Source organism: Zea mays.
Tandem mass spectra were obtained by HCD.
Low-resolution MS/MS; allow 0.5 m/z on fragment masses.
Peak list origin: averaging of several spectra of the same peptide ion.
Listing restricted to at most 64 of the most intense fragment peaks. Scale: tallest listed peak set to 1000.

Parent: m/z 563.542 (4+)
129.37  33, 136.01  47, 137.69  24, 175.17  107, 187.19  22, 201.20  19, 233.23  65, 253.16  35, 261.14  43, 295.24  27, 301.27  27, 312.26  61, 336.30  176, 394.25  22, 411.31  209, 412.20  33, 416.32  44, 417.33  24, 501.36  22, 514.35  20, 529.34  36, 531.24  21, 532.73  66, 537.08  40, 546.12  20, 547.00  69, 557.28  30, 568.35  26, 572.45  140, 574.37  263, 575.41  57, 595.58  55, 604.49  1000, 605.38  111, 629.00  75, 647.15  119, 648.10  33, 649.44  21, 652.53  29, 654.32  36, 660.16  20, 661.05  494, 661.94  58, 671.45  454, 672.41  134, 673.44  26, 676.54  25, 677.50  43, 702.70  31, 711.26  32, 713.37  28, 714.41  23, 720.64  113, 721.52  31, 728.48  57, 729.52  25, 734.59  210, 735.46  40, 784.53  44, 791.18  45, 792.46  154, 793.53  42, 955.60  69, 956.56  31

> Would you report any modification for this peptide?
Yes. On the peptide: oxidation on M4.

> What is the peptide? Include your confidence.
RLFM[Oxidation]LDYHDLFLPYVHR - 99%

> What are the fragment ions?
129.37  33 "n/a", 136.01  47 "n/a", 137.69  24 "n/a", 175.17  107 "y1", 187.19  22 "n/a", 201.20  19 "n/a", 233.23  65 "n/a", 253.16  35 "n/a", 261.14  43 "n/a", 295.24  27 "y2-NH3", 301.27  27 "n/a", 312.26  61 "y2", 336.30  176 "y5++", 394.25  22 "y3-NH3", 411.31  209 "y3", 412.20  33 "y3 isotope", 416.32  44 "n/a", 417.33  24 "n/a", 501.36  22 "n/a", 514.35  20 "n/a", 529.34  36 "n/a", 531.24  21 "n/a", 532.73  66 "n/a", 537.08  40 "n/a", 546.12  20 "n/a", 547.00  69 "b8++", 557.28  30 "n/a", 568.35  26 "n/a", 572.45  140 "n/a", 574.37  263 "y4", 575.41  57 "y4 isotope", 595.58  55 "n/a", 604.49  1000 "b9++", 605.38  111 "n/a", 629.00  75 "n/a", 647.15  119 "n/a", 648.10  33 "n/a", 649.44  21 "n/a", 652.53  29 "n/a", 654.32  36 "n/a", 660.16  20 "n/a", 661.05  494 "b10++", 661.94  58 "n/a", 671.45  454 "y5", 672.41  134 "y5 isotope", 673.44  26 "n/a", 676.54  25 "n/a", 677.50  43 "b5", 702.70  31 "n/a", 711.26  32 "n/a", 713.37  28 "n/a", 714.41  23 "n/a", 720.64  113 "n/a", 721.52  31 "n/a", 728.48  57 "n/a", 729.52  25 "n/a", 734.59  210 "b11++", 735.46  40 "n/a", 784.53  44 "y6", 791.18  45 "n/a", 792.46  154 "b6", 793.53  42 "b6 isotope", 955.60  69 "b7", 956.56  31 "b7 isotope"

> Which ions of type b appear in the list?
b5, b6, b7, b8, b9, b10 and b11.

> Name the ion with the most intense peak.
The annotation at m/z 604.49 is b9++, which stands for the first 9 residues (RLFMLDYHD), charge 2+.

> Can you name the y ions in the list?
y1, y2, y3, y4, y5 and y6.

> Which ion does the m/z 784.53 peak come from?
The signal at m/z 784.53 corresponds to y6, namely the last 6 residues (LPYVHR), charge 1+.